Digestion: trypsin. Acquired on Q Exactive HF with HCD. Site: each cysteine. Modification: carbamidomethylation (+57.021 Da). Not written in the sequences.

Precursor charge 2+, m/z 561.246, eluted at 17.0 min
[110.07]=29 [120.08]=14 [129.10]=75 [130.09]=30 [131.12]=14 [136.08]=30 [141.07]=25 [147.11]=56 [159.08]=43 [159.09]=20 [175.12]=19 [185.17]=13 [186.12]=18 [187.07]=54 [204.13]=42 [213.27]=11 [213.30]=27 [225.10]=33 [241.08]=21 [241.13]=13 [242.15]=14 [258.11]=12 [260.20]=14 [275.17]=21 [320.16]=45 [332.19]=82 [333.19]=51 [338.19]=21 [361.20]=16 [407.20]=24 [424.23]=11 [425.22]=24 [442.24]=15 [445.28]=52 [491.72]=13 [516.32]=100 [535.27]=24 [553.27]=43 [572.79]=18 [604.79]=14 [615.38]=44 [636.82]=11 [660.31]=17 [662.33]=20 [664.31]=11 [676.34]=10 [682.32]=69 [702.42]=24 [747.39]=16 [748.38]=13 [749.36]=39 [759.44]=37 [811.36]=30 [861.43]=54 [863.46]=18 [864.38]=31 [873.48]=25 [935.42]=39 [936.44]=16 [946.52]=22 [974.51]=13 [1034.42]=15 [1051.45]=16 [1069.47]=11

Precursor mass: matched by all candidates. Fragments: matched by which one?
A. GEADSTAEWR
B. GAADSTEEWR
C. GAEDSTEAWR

The answer is A, GEADSTAEWR.

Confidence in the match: 0.99
Matched peaks: y1 = 175.12 | y2 = 361.20 | y5 = 662.33 | y6 = 749.36 | y7 = 864.38 | y8 = 935.42 | b2 = 187.07 | b3 = 258.11 | a2 = 159.08 | immonium W = 159.09
Likely also present: HSLSQEENGSVAIGAGK, charge 3, m/z 561.95; its peaks: y1 = 147.11 | y2 = 204.13 | b2 = 225.10 | y3 = 275.17 | y4 = 332.19 | b3 = 338.19 | b4 = 425.22 | y5 = 445.28 | y6 = 516.32 | b5 = 553.27 | y7 = 615.38 | b6 = 682.32 | y8 = 702.42 | y9 = 759.44 | b7 = 811.36 | y10 = 873.48